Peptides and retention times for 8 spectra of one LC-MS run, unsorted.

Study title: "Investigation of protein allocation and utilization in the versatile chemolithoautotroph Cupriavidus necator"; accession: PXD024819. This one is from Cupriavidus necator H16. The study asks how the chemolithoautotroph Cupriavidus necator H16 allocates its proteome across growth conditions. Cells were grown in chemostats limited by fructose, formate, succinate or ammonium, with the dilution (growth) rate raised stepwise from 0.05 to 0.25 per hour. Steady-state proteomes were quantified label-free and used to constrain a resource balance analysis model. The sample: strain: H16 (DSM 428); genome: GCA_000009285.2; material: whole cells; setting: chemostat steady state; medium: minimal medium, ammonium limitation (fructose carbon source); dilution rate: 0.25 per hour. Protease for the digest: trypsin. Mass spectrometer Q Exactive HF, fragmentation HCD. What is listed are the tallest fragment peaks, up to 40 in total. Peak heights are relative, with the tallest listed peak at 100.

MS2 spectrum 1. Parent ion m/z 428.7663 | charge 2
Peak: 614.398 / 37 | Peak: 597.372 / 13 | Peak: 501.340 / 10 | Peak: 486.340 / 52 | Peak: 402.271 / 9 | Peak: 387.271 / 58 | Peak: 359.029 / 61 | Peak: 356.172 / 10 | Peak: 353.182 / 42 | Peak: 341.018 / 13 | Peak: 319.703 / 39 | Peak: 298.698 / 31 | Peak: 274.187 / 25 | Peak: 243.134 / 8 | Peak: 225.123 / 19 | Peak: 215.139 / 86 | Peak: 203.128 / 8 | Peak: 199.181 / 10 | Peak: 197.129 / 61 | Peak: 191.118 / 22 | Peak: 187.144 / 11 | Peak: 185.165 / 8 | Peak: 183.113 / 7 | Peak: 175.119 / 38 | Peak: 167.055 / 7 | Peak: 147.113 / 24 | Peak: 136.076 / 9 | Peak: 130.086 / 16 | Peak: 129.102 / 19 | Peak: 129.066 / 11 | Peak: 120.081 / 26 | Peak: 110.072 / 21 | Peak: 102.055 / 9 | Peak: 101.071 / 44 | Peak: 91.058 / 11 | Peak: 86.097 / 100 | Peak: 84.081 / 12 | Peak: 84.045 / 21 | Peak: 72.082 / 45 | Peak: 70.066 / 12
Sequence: EIQVLVR
Chance of being right: 0.99
Peak annotations:
Peak: 614.398 / 37 = y5 | Peak: 597.372 / 13 = y5-NH3 | Peak: 501.340 / 10 = ? | Peak: 486.340 / 52 = y4 | Peak: 402.271 / 9 = ? | Peak: 387.271 / 58 = y3 | Peak: 359.029 / 61 = ? | Peak: 356.172 / 10 = ? | Peak: 353.182 / 42 = b3-H2O | Peak: 341.018 / 13 = ? | Peak: 319.703 / 39 = ? | Peak: 298.698 / 31 = ? | Peak: 274.187 / 25 = y2 | Peak: 243.134 / 8 = b2 | Peak: 225.123 / 19 = b2-H2O | Peak: 215.139 / 86 = a2 | Peak: 203.128 / 8 = ? | Peak: 199.181 / 10 = ? | Peak: 197.129 / 61 = ? | Peak: 191.118 / 22 = ? | Peak: 187.144 / 11 = ? | Peak: 185.165 / 8 = ? | Peak: 183.113 / 7 = ? | Peak: 175.119 / 38 = y1 | Peak: 167.055 / 7 = ? | Peak: 147.113 / 24 = ? | Peak: 136.076 / 9 = ? | Peak: 130.086 / 16 = ? | Peak: 129.102 / 19 = ? | Peak: 129.066 / 11 = ? | Peak: 120.081 / 26 = ? | Peak: 110.072 / 21 = ? | Peak: 102.055 / 9 = a1 | Peak: 101.071 / 44 = imm. Q | Peak: 91.058 / 11 = ? | Peak: 86.097 / 100 = imm. L/I | Peak: 84.081 / 12 = ? | Peak: 84.045 / 21 = imm. E-H2O | Peak: 72.082 / 45 = imm. V | Peak: 70.066 / 12 = ?
Recorded at 34.1 min

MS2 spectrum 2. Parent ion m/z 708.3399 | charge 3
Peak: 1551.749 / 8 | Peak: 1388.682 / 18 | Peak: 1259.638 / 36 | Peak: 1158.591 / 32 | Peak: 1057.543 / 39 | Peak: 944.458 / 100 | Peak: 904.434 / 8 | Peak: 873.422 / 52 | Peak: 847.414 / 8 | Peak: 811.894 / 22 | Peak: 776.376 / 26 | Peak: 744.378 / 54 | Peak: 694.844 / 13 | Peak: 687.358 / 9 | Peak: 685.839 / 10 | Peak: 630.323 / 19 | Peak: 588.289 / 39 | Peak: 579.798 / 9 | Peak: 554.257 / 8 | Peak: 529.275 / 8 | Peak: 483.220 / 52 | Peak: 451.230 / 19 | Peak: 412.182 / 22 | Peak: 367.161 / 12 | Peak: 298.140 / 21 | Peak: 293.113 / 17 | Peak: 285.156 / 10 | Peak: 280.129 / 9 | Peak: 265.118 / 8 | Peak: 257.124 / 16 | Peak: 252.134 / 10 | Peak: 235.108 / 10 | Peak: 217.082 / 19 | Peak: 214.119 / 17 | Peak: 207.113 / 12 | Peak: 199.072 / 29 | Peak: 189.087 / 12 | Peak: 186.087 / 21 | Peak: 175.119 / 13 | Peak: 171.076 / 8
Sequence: ESVNAAYETTLAEGVHFER
Chance of being right: 0.99
Peak annotations:
Peak: 1551.749 / 8 = y13 | Peak: 1388.682 / 18 = y12 | Peak: 1259.638 / 36 = y11 | Peak: 1158.591 / 32 = y10 | Peak: 1057.543 / 39 = y9 | Peak: 944.458 / 100 = y8 | Peak: 904.434 / 8 = y16 2+ | Peak: 873.422 / 52 = y7 | Peak: 847.414 / 8 = y15 2+ | Peak: 811.894 / 22 = y14 2+ | Peak: 776.376 / 26 = y13 2+ | Peak: 744.378 / 54 = y6 | Peak: 694.844 / 13 = y12 2+ | Peak: 687.358 / 9 = y5 | Peak: 685.839 / 10 = y12-H2O 2+ | Peak: 630.323 / 19 = y11 2+ | Peak: 588.289 / 39 = y4 | Peak: 579.798 / 9 = y10 2+ | Peak: 554.257 / 8 = b6-H2O | Peak: 529.275 / 8 = y9 2+ | Peak: 483.220 / 52 = b5-H2O | Peak: 451.230 / 19 = y3 | Peak: 412.182 / 22 = b4-H2O | Peak: 367.161 / 12 = ? | Peak: 298.140 / 21 = b3-H2O | Peak: 293.113 / 17 = int YE | Peak: 285.156 / 10 = int VNA | Peak: 280.129 / 9 = ? | Peak: 265.118 / 8 = int YE-CO | Peak: 257.124 / 16 = int NAA | Peak: 252.134 / 10 = ? | Peak: 235.108 / 10 = int AY | Peak: 217.082 / 19 = b2 | Peak: 214.119 / 17 = int VN | Peak: 207.113 / 12 = int AY-CO | Peak: 199.072 / 29 = b2-H2O | Peak: 189.087 / 12 = a2 | Peak: 186.087 / 21 = int NA | Peak: 175.119 / 13 = y1 | Peak: 171.076 / 8 = ?
Recorded at 43.0 min

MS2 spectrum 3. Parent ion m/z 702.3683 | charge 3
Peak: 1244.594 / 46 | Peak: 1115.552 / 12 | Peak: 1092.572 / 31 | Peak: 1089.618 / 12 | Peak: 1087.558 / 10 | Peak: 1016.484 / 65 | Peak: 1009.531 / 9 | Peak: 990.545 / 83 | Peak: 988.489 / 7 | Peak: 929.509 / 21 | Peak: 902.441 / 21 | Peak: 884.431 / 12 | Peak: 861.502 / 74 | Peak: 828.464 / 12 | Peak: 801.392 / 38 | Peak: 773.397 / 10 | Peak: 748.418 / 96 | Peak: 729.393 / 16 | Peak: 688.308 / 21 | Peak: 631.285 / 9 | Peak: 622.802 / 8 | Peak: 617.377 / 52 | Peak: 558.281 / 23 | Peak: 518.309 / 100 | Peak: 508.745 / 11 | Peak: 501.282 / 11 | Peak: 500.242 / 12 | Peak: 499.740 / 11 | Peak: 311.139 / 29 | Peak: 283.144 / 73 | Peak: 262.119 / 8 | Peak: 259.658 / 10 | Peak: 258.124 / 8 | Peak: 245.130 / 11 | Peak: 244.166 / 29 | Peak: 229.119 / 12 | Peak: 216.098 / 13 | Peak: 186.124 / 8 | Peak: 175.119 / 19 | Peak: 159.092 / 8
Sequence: VRDEMGLTNVEIMVPFVR
Chance of being right: 0.99
Peak annotations:
Peak: 1244.594 / 46 = b11 | Peak: 1115.552 / 12 = b10 | Peak: 1092.572 / 31 = ? | Peak: 1089.618 / 12 = y9 | Peak: 1087.558 / 10 = a10 | Peak: 1016.484 / 65 = b9 | Peak: 1009.531 / 9 = ? | Peak: 990.545 / 83 = y8 | Peak: 988.489 / 7 = a9 | Peak: 929.509 / 21 = ? | Peak: 902.441 / 21 = b8 | Peak: 884.431 / 12 = b8-H2O | Peak: 861.502 / 74 = y7 | Peak: 828.464 / 12 = ? | Peak: 801.392 / 38 = b7 | Peak: 773.397 / 10 = a7 | Peak: 748.418 / 96 = y6 | Peak: 729.393 / 16 = y13-NH3 2+ | Peak: 688.308 / 21 = b6 | Peak: 631.285 / 9 = b5 | Peak: 622.802 / 8 = b11 2+ | Peak: 617.377 / 52 = y5 | Peak: 558.281 / 23 = b10 2+ | Peak: 518.309 / 100 = y4 | Peak: 508.745 / 11 = b9 2+ | Peak: 501.282 / 11 = y4-NH3 | Peak: 500.242 / 12 = b4 | Peak: 499.740 / 11 = b9-H2O 2+ | Peak: 311.139 / 29 = ? | Peak: 283.144 / 73 = ? | Peak: 262.119 / 8 = ? | Peak: 259.658 / 10 = y4 2+ | Peak: 258.124 / 8 = ? | Peak: 245.130 / 11 = int IM | Peak: 244.166 / 29 = ? | Peak: 229.119 / 12 = int VE | Peak: 216.098 / 13 = int TN | Peak: 186.124 / 8 = ? | Peak: 175.119 / 19 = y1 | Peak: 159.092 / 8 = ?
Recorded at 57.8 min

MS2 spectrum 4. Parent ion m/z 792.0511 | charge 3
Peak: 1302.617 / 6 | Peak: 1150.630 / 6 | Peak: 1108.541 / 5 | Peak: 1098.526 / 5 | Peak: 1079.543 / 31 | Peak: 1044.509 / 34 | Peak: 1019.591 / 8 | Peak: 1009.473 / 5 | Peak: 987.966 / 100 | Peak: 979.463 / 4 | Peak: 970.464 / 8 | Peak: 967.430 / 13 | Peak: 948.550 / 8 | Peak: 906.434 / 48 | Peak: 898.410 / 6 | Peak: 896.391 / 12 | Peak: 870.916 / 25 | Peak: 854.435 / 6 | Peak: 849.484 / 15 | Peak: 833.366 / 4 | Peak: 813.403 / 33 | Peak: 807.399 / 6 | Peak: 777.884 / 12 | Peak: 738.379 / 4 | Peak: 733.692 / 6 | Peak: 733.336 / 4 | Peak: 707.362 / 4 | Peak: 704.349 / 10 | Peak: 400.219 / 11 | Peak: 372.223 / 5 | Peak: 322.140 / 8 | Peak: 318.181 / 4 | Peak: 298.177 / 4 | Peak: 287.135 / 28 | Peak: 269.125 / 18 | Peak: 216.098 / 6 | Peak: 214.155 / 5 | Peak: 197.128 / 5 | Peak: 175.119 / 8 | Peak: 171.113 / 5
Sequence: ASQIYADAFGRDPQFAQFWR
Chance of being right: 0.99
Peak annotations:
Peak: 1302.617 / 6 = ? | Peak: 1150.630 / 6 = ? | Peak: 1108.541 / 5 = y18 2+ | Peak: 1098.526 / 5 = ? | Peak: 1079.543 / 31 = y8 | Peak: 1044.509 / 34 = y17 2+ | Peak: 1019.591 / 8 = ? | Peak: 1009.473 / 5 = ? | Peak: 987.966 / 100 = y16 2+ | Peak: 979.463 / 4 = ? | Peak: 970.464 / 8 = ? | Peak: 967.430 / 13 = ? | Peak: 948.550 / 8 = ? | Peak: 906.434 / 48 = y15 2+ | Peak: 898.410 / 6 = ? | Peak: 896.391 / 12 = ? | Peak: 870.916 / 25 = y14 2+ | Peak: 854.435 / 6 = y6 | Peak: 849.484 / 15 = ? | Peak: 833.366 / 4 = ? | Peak: 813.403 / 33 = y13 2+ | Peak: 807.399 / 6 = ? | Peak: 777.884 / 12 = y12 2+ | Peak: 738.379 / 4 = ? | Peak: 733.692 / 6 = ? | Peak: 733.336 / 4 = ? | Peak: 707.362 / 4 = y5 | Peak: 704.349 / 10 = y11 2+ | Peak: 400.219 / 11 = b4 | Peak: 372.223 / 5 = a4 | Peak: 322.140 / 8 = ? | Peak: 318.181 / 4 = ? | Peak: 298.177 / 4 = ? | Peak: 287.135 / 28 = b3 | Peak: 269.125 / 18 = b3-H2O | Peak: 216.098 / 6 = int SQ | Peak: 214.155 / 5 = ? | Peak: 197.128 / 5 = ? | Peak: 175.119 / 8 = y1 | Peak: 171.113 / 5 = ?
Likely interfering peptide: SAYLMAVGGAAYLVAK (2+), giving b3 322.14, y9 849.48, y10 948.55, y11 1019.59, y12 1150.63
Recorded at 53.7 min

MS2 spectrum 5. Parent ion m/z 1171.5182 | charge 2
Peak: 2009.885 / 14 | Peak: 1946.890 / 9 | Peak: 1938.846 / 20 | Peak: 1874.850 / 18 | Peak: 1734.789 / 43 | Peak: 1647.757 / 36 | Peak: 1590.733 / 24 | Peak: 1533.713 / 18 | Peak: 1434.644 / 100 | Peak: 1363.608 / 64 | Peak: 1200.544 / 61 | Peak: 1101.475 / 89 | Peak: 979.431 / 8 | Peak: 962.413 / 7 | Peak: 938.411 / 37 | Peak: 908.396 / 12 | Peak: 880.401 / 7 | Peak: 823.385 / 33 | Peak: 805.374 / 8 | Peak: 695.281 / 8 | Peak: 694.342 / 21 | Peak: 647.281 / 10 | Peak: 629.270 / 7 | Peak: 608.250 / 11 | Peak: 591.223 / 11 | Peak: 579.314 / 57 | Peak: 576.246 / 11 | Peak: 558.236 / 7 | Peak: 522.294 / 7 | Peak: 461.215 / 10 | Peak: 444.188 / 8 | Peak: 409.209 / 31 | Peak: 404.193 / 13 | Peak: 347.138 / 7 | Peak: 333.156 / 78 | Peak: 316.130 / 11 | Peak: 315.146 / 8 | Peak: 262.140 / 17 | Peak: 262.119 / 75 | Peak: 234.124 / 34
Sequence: NFAAGM[+15.9949]SGGVAYVYDEDGLFDK
Chance of being right: 0.99
Peak annotations:
Peak: 2009.885 / 14 = y19 | Peak: 1946.890 / 9 = ? | Peak: 1938.846 / 20 = y18 | Peak: 1874.850 / 18 = y18-CH4SO | Peak: 1734.789 / 43 = y16 | Peak: 1647.757 / 36 = y15 | Peak: 1590.733 / 24 = y14 | Peak: 1533.713 / 18 = y13 | Peak: 1434.644 / 100 = y12 | Peak: 1363.608 / 64 = y11 | Peak: 1200.544 / 61 = y10 | Peak: 1101.475 / 89 = y9 | Peak: 979.431 / 8 = b11 | Peak: 962.413 / 7 = b11-NH3 | Peak: 938.411 / 37 = y8 | Peak: 908.396 / 12 = b10 | Peak: 880.401 / 7 = a10 | Peak: 823.385 / 33 = y7 | Peak: 805.374 / 8 = y7-H2O | Peak: 695.281 / 8 = b7 | Peak: 694.342 / 21 = y6 | Peak: 647.281 / 10 = ? | Peak: 629.270 / 7 = ? | Peak: 608.250 / 11 = b6 | Peak: 591.223 / 11 = b6-NH3 | Peak: 579.314 / 57 = y5 | Peak: 576.246 / 11 = ? | Peak: 558.236 / 7 = ? | Peak: 522.294 / 7 = y4 | Peak: 461.215 / 10 = b5 | Peak: 444.188 / 8 = b5-NH3 | Peak: 409.209 / 31 = y3 | Peak: 404.193 / 13 = b4 | Peak: 347.138 / 7 = int AAGM[+15.9949] | Peak: 333.156 / 78 = b3 | Peak: 316.130 / 11 = b3-NH3 | Peak: 315.146 / 8 = b3-H2O | Peak: 262.140 / 17 = y2 | Peak: 262.119 / 75 = b2 | Peak: 234.124 / 34 = a2
Recorded at 51.9 min

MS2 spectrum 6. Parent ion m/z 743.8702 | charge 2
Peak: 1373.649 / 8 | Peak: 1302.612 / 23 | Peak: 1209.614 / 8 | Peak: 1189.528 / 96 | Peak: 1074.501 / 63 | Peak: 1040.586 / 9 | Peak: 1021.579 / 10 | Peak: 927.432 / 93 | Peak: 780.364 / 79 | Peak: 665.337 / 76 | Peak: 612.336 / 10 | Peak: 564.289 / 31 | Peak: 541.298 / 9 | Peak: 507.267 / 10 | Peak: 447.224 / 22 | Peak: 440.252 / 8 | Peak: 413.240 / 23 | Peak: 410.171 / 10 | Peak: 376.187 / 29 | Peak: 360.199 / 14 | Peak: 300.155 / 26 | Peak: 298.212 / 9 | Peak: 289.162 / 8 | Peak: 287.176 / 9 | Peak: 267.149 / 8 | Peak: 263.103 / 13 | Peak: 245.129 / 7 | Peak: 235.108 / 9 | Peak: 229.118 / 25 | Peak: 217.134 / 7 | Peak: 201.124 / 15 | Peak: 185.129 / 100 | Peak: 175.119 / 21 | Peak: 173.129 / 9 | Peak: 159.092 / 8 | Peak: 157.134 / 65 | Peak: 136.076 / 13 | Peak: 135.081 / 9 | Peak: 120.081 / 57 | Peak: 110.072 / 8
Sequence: LAIDFFDTGFANR
Chance of being right: 0.99
Peak annotations:
Peak: 1373.649 / 8 = y12 | Peak: 1302.612 / 23 = y11 | Peak: 1209.614 / 8 = ? | Peak: 1189.528 / 96 = y10 | Peak: 1074.501 / 63 = y9 | Peak: 1040.586 / 9 = ? | Peak: 1021.579 / 10 = ? | Peak: 927.432 / 93 = y8 | Peak: 780.364 / 79 = y7 | Peak: 665.337 / 76 = y6 | Peak: 612.336 / 10 = ? | Peak: 564.289 / 31 = y5 | Peak: 541.298 / 9 = ? | Peak: 507.267 / 10 = y4 | Peak: 447.224 / 22 = int AIDF | Peak: 440.252 / 8 = ? | Peak: 413.240 / 23 = b4 | Peak: 410.171 / 10 = int DFF | Peak: 376.187 / 29 = int IDF | Peak: 360.199 / 14 = y3 | Peak: 300.155 / 26 = int AID | Peak: 298.212 / 9 = b3 | Peak: 289.162 / 8 = y2 | Peak: 287.176 / 9 = ? | Peak: 267.149 / 8 = ? | Peak: 263.103 / 13 = int DF | Peak: 245.129 / 7 = ? | Peak: 235.108 / 9 = int DF-CO | Peak: 229.118 / 25 = int ID | Peak: 217.134 / 7 = ? | Peak: 201.124 / 15 = int ID-CO | Peak: 185.129 / 100 = b2 | Peak: 175.119 / 21 = y1 | Peak: 173.129 / 9 = ? | Peak: 159.092 / 8 = ? | Peak: 157.134 / 65 = a2 | Peak: 136.076 / 13 = ? | Peak: 135.081 / 9 = ? | Peak: 120.081 / 57 = imm. F | Peak: 110.072 / 8 = ?
Recorded at 61.3 min

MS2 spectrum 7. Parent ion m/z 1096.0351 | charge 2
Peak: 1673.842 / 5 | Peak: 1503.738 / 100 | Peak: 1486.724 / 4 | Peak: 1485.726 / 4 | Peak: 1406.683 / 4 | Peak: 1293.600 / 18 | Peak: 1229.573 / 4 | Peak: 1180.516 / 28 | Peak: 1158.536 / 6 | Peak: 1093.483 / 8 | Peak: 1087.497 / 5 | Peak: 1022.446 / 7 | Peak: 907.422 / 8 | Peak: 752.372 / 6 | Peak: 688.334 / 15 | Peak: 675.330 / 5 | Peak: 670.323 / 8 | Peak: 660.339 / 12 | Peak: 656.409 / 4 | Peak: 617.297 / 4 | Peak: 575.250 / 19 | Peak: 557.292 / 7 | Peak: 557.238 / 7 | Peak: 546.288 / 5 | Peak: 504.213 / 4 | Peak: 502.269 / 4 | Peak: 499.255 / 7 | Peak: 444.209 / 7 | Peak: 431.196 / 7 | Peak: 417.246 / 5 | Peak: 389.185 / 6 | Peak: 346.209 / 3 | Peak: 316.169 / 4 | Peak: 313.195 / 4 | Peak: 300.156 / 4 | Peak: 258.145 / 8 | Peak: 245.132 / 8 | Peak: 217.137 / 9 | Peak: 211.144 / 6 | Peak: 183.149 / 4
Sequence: MLADSGLPIISADTMEEAAQK
Chance of being right: 0.99
Peak annotations:
Peak: 1673.842 / 5 = y16 | Peak: 1503.738 / 100 = y14 | Peak: 1486.724 / 4 = y14-H2O isotope | Peak: 1485.726 / 4 = y14-H2O | Peak: 1406.683 / 4 = y13 | Peak: 1293.600 / 18 = y12 | Peak: 1229.573 / 4 = ? | Peak: 1180.516 / 28 = y11 | Peak: 1158.536 / 6 = ? | Peak: 1093.483 / 8 = y10 | Peak: 1087.497 / 5 = ? | Peak: 1022.446 / 7 = y9 | Peak: 907.422 / 8 = y8 | Peak: 752.372 / 6 = y14 2+ | Peak: 688.334 / 15 = b7 | Peak: 675.330 / 5 = y6 | Peak: 670.323 / 8 = b7-H2O | Peak: 660.339 / 12 = a7 | Peak: 656.409 / 4 = ? | Peak: 617.297 / 4 = ? | Peak: 575.250 / 19 = b6 | Peak: 557.292 / 7 = ? | Peak: 557.238 / 7 = b6-H2O | Peak: 546.288 / 5 = y5 | Peak: 504.213 / 4 = ? | Peak: 502.269 / 4 = ? | Peak: 499.255 / 7 = ? | Peak: 444.209 / 7 = ? | Peak: 431.196 / 7 = b4 | Peak: 417.246 / 5 = y4 | Peak: 389.185 / 6 = ? | Peak: 346.209 / 3 = y3 | Peak: 316.169 / 4 = b3 | Peak: 313.195 / 4 = ? | Peak: 300.156 / 4 = int LAD | Peak: 258.145 / 8 = y2-NH3 | Peak: 245.132 / 8 = b2 | Peak: 217.137 / 9 = a2 | Peak: 211.144 / 6 = int LP | Peak: 183.149 / 4 = int LP-CO
Recorded at 55.8 min

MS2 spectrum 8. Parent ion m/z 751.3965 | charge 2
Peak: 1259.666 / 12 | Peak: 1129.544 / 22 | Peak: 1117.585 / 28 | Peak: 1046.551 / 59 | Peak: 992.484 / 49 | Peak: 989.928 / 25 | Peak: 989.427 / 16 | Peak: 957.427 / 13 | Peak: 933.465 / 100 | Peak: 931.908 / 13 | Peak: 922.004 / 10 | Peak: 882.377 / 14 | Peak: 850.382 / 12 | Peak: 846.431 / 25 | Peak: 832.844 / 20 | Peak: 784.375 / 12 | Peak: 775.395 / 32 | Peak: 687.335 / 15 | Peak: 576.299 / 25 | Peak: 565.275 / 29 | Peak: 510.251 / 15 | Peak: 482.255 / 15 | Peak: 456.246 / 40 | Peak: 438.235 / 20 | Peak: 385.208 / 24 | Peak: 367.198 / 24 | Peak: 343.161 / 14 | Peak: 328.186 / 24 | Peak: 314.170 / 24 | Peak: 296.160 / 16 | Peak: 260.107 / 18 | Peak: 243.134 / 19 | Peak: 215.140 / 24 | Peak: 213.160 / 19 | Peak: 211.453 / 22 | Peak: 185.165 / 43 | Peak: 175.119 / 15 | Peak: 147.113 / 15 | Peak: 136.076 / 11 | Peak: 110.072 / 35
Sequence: ELAAAISAAQGTEAAK
Chance of being right: 0.99
Peak annotations:
Peak: 1259.666 / 12 = y14 | Peak: 1129.544 / 22 = ? | Peak: 1117.585 / 28 = y12 | Peak: 1046.551 / 59 = y11 | Peak: 992.484 / 49 = ? | Peak: 989.928 / 25 = ? | Peak: 989.427 / 16 = ? | Peak: 957.427 / 13 = ? | Peak: 933.465 / 100 = y10 | Peak: 931.908 / 13 = ? | Peak: 922.004 / 10 = ? | Peak: 882.377 / 14 = ? | Peak: 850.382 / 12 = ? | Peak: 846.431 / 25 = y9 | Peak: 832.844 / 20 = ? | Peak: 784.375 / 12 = ? | Peak: 775.395 / 32 = y8 | Peak: 687.335 / 15 = y7-NH3 | Peak: 576.299 / 25 = y6 | Peak: 565.275 / 29 = ? | Peak: 510.251 / 15 = ? | Peak: 482.255 / 15 = ? | Peak: 456.246 / 40 = b5 | Peak: 438.235 / 20 = b5-H2O | Peak: 385.208 / 24 = b4 | Peak: 367.198 / 24 = b4-H2O | Peak: 343.161 / 14 = ? | Peak: 328.186 / 24 = ? | Peak: 314.170 / 24 = b3 | Peak: 296.160 / 16 = b3-H2O | Peak: 260.107 / 18 = ? | Peak: 243.134 / 19 = b2 | Peak: 215.140 / 24 = a2 | Peak: 213.160 / 19 = ? | Peak: 211.453 / 22 = ? | Peak: 185.165 / 43 = ? | Peak: 175.119 / 15 = ? | Peak: 147.113 / 15 = y1 | Peak: 136.076 / 11 = ? | Peak: 110.072 / 35 = ?
Recorded at 33.0 min